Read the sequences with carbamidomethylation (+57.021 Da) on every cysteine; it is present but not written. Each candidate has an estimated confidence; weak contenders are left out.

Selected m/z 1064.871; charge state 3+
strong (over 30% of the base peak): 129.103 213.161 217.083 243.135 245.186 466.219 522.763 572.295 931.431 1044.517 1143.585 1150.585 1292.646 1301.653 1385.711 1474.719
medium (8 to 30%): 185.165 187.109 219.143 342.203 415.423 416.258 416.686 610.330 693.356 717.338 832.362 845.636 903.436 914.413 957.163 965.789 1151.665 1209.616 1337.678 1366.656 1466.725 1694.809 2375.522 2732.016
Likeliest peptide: DVSKCAGNVIVLELNNEQTGRTTTMSEIL, probability 90%
Calculated monoisotopic mass: 3191.5802 Da | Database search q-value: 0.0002 | Protein's organism: Trichoplusia ni | Order taken from the database: D1-N8, L12-E13, T19-T23, T24-E27
Assigned peaks:
mz,ion
931.43,b9
1143.59,b11
1044.52,b10
245.19,y2
466.22,b9++
572.30,b11++
522.76,b10++
1292.65,b24-NH3++
1474.72,b27++
217.08,SE internal
243.14,LE internal
213.16,VI internal
1385.71,b13
903.44,a9
416.69,b8++
187.11,a2
832.36,b8
1694.81,y15
1209.62,y11
1337.68,y12
342.20,VLE internal
1466.73,y13
693.36,y6
914.41,b9-NH3
185.17,VI-CO internal

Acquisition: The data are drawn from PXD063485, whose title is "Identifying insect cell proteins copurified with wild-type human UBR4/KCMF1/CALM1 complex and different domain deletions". Source organism: Trichoplusia ni. Sample conditions: strain: High Five cells; material: purified recombinant human UBR4/KCMF1/CALM1 complex with copurified insect proteins; extract: HisTrap affinity and size-exclusion purification. Proteolysis was carried out with Asp-N. Spectra were acquired by HCD fragmentation; the instrument was Orbitrap Exploris 480.